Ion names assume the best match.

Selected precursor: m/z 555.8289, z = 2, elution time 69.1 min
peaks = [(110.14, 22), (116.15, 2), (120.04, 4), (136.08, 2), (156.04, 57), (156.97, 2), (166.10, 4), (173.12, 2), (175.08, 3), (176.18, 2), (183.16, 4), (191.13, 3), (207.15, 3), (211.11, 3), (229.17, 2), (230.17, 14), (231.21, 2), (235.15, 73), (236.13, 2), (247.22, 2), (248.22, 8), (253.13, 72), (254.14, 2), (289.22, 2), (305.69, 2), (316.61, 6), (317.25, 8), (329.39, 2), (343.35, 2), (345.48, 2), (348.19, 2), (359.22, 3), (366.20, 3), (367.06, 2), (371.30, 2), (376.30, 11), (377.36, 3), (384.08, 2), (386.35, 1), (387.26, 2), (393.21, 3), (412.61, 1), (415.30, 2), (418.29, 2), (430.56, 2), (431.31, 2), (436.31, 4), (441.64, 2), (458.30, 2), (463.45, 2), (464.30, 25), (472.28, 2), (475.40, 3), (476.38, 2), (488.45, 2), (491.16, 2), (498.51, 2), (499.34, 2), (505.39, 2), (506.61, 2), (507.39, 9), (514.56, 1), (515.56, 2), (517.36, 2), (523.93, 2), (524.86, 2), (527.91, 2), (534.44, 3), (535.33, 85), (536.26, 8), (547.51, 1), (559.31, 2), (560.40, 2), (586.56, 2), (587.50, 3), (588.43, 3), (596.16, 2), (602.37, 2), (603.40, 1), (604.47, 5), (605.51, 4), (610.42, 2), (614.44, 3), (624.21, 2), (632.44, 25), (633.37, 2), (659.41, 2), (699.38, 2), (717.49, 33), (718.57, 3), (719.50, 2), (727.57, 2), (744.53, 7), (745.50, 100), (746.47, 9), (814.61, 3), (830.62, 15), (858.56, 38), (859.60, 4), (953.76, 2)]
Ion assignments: 156.04 -> y1, 253.13 -> y2, 366.20 -> y3, 317.25 -> b1, 464.30 -> b2, 535.33 -> b3, 632.44 -> b4, 745.50 -> b5, 858.56 -> b6, 235.15 -> y2-H2O, 614.44 -> b4-H2O, 289.22 -> a1, 436.31 -> a2, 507.39 -> a3, 717.49 -> a5, 830.62 -> a6, 110.14 -> immonium H, 120.04 -> immonium F, 536.26 -> b3 iso1, 633.37 -> b4 iso1, 746.47 -> b5 iso1, 859.60 -> b6 iso1
What it could be:
  [+229.1629]-SFAPILPH (very strong)
Mods: a TMT 6/10/11-plex tag on the N-terminus | Elemental formula: C51[13C]4H84N11[15N]O12 | Calculated mass: 1109.6436 Da | Bond coverage: 7 of 7 | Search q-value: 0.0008 | Species: Homo sapiens | Neutral mass: 1109.643 Da

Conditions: Taxon: Homo sapiens. Enzymatic digestion was performed using trypsin. MS instrument: Orbitrap Fusion | fragmentation: HCD. Fragment m/z values are accurate only to about 0.5.